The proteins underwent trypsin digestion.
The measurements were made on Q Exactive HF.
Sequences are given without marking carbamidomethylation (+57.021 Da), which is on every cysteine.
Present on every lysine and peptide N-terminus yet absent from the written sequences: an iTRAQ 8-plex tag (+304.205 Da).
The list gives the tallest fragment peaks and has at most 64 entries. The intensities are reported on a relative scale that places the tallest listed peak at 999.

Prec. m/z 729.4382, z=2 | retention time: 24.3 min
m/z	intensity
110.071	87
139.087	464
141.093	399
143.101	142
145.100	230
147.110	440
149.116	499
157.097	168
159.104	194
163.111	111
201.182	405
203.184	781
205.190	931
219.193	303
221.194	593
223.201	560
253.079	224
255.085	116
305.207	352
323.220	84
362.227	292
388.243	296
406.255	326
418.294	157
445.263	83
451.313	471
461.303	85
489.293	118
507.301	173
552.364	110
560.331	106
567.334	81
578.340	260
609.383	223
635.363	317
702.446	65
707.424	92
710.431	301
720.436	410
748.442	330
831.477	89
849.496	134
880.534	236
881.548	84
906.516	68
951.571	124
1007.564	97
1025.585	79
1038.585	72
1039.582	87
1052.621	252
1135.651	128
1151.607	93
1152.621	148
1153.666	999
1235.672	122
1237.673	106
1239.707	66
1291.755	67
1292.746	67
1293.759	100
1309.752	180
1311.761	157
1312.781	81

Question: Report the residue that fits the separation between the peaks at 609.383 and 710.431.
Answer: A gap of 101.048 fits threonine (T), residue mass 101.048.

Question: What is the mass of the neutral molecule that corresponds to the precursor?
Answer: 1456.862 Da, calculated as (m/z − 1.00728) × 2.

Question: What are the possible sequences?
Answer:
  TTAGLTGTK [99%]

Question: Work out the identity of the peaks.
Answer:
  406.255 b1
  451.313 y1
  489.293 b2-H2O
  507.301 b2
  552.364 y2
  560.331 b3-H2O
  578.340 b3
  609.383 y3
  635.363 b4
  710.431 y4
  720.436 prec-H2O 2+
  748.442 b5
  831.477 b6-H2O
  849.496 b6
  880.534 y6
  906.516 b7
  951.571 y7
  1007.564 b8
  1052.621 y8

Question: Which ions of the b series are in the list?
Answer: b1, b2, b3, b4, b5, b6, b7 and b8.